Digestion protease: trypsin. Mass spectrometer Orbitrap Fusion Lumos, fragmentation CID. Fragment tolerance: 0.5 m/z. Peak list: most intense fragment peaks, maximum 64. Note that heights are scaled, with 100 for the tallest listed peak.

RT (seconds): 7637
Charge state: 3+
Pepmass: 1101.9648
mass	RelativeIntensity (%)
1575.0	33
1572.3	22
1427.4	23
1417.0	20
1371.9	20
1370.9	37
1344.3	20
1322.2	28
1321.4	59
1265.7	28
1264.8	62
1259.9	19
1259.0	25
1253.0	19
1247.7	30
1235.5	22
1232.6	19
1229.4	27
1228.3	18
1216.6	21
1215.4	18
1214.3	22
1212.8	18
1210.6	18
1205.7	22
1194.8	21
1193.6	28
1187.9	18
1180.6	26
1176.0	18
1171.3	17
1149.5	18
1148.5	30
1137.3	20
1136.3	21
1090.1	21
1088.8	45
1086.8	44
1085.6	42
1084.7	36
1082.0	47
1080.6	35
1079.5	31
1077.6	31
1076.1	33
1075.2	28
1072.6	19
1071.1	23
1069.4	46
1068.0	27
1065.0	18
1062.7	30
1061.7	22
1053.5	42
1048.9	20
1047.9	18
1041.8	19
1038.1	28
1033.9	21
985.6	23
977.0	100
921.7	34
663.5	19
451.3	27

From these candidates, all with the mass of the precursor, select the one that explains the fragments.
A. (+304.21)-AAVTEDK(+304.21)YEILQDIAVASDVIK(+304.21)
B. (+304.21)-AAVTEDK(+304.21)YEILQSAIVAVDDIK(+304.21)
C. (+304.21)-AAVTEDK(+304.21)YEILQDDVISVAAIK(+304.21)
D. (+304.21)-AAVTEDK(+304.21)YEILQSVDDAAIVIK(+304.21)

D.

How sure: very high, 99%
Annotated peaks: 451.3 [y(1)], 663.5 [y(3)], 921.7 [b(11)^2], 985.6 [b(12)^2], 1033.9 [y(7)], 1136.3 [b(15)^2], 1148.5 [y(8)], 1149.5 [y(8) M+1], 1193.6 [b(16)^2], 1229.4 [b(17)^2], 1247.7 [y(9)], 1264.8 [y(17)^2 or b(18)^2], 1321.4 [b(19)^2], 1370.9 [b(20)^2], 1427.4 [b(21)^2]